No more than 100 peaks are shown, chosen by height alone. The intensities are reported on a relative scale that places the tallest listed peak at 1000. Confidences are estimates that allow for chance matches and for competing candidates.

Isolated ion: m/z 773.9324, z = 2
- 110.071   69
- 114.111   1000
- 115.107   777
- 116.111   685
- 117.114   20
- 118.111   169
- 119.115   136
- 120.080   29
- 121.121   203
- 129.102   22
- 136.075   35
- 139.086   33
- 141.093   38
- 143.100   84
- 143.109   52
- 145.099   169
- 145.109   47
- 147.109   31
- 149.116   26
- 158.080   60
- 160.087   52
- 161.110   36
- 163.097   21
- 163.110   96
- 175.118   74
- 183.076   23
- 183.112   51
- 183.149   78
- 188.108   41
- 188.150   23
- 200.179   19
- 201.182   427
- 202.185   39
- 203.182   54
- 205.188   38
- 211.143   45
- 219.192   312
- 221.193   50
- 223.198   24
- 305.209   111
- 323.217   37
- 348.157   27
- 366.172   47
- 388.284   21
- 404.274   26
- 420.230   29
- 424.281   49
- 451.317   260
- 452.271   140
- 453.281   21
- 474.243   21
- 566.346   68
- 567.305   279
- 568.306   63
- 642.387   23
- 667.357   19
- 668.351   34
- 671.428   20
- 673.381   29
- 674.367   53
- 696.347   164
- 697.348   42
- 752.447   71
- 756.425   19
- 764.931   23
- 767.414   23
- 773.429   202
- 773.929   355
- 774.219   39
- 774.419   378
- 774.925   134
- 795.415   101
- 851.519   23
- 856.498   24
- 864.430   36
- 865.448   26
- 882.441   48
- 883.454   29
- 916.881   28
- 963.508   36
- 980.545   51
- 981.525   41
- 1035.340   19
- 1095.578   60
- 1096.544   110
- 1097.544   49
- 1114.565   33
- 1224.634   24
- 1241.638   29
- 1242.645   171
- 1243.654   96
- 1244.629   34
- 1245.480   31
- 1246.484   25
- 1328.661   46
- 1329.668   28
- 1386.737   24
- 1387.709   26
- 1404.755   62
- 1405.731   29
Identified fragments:
  114.111 reporter
  115.107 reporter
  116.111 reporter
  117.114 reporter
  118.111 reporter
  119.115 reporter
  121.121 reporter
  305.209 cleaved tag
  424.281 a1
  451.317 y1
  452.271 b1
  566.346 y2
  567.305 b2
  568.306 b2 13C
  668.351 a3
  696.347 b3
  697.348 b3 13C
  752.447 y4
  764.931 parent-H2O++
  773.929 parent++
  795.415 b4
  851.519 y5
  864.430 b5-H2O
  882.441 b5
  963.508 b6-H2O
  980.545 y6
  981.525 b6
  1095.578 y7
  1096.544 b7
  1097.544 b7 13C
Assignment: (itraq8)-FN(deam)EVSVDK(itraq8)
Reliability: 0.99
Modified residues: an iTRAQ 8-plex tag on the N-terminus, deamidation on N2 and an iTRAQ 8-plex tag on K8
Elemental formula: C55[13C]14H111N15[15N]2O22
Monoisotopic mass: 1545.8500 Da
Precursor mass error: +0.2 ppm
Share of listed intensity explained: 56%
Bonds covered: 7 of 7
Measured neutral mass: 1545.850 Da
Stretches of unproven order: none

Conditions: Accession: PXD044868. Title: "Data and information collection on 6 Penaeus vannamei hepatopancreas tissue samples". Material from Penaeus vannamei was analysed. Conditions of this sample: material: hepatopancreas; treatment: white spot syndrome virus infection; time: 12 h post infection. Protease: trypsin. The peptides were measured on Q Exactive HF.